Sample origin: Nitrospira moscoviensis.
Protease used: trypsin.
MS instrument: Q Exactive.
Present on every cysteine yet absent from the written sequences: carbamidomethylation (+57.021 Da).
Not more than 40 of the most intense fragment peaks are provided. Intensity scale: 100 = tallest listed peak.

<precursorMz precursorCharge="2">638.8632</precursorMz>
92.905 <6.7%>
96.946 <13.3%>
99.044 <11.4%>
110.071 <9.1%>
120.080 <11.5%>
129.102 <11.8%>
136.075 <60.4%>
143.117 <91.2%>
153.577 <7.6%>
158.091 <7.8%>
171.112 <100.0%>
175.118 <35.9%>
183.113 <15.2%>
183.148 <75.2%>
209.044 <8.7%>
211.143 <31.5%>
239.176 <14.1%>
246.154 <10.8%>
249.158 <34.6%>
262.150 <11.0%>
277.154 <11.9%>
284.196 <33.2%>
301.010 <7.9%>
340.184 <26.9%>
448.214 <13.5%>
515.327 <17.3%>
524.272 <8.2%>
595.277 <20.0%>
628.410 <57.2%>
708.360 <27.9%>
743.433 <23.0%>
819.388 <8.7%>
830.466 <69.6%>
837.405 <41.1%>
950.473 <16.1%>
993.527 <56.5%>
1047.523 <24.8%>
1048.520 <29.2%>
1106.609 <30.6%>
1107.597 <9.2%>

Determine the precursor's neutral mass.
1275.712 Da = 2 × (m/z − 1.00728).

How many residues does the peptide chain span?
A total of 12 residues.

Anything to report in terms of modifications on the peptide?
None to report.

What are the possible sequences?
AVLYSDLGLVAR (99%)

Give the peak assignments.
{"Y immonium": 136.075, "a2": 143.117, "y1-NH3": 158.091, "b2": 171.112, "y1": 175.118, "y2": 246.154, "internal LY-CO": 249.158, "internal LY": 277.154, "b3": 284.196, "y5": 515.327, "y6": 628.410, "y7": 743.433, "y8": 830.466, "y9": 993.527, "y10": 1106.609}
Probably co-isolated: GAVPIELFGESR (2+), giving y2 262.150, y4 448.214, y5 595.277, y6 708.360, y7 837.405